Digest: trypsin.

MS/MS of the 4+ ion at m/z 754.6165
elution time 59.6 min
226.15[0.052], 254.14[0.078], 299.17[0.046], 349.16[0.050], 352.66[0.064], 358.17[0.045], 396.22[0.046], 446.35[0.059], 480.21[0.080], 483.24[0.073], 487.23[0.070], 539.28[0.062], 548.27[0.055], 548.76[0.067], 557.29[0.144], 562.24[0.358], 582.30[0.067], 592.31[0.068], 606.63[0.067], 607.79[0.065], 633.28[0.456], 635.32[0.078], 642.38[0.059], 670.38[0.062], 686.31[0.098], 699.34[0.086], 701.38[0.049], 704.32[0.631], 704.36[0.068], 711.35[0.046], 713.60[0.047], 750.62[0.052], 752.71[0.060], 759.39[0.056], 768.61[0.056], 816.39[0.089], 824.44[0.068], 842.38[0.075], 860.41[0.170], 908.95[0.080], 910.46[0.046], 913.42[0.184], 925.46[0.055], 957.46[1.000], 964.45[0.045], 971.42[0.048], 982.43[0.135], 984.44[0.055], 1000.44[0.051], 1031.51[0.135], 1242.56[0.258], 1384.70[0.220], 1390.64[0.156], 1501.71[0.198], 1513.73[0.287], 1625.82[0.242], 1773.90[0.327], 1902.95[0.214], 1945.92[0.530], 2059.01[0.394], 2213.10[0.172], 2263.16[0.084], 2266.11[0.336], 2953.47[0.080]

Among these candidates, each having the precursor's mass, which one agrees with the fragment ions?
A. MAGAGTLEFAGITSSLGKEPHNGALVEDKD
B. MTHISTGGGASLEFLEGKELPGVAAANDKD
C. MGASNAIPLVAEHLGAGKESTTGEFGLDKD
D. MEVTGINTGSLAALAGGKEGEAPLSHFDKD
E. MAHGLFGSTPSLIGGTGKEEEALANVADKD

Option B. Matched ions (b and y): 0 for A, 20 for B, 0 for C, 0 for D and 1 for E.

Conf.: confident, 99%
Labelled peaks: 957.46 is y(10), 704.32 is y(7), 1945.92 is b(19), 633.28 is y(6), 2059.01 is b(20), 562.24 is y(5), 1773.90 is y(17), 1513.73 is y(15), 1242.56 is b(13), 1384.70 is y(14), 1902.95 is y(18), 913.42 is b(10), 2213.10 is b(22), 860.41 is y(9), 982.43 is b(11)-H2O, 686.31 is y(7)-H2O, 816.39 is b(16)++, 908.95 is b(18)++, 842.38 is b(9), 483.24 is b(4), 352.66 is y(7)++, 548.27 is b(12)-H2O++, 1000.44 is b(11), 396.22 is internal-PGVAA, 964.45 is b(19)-H2O++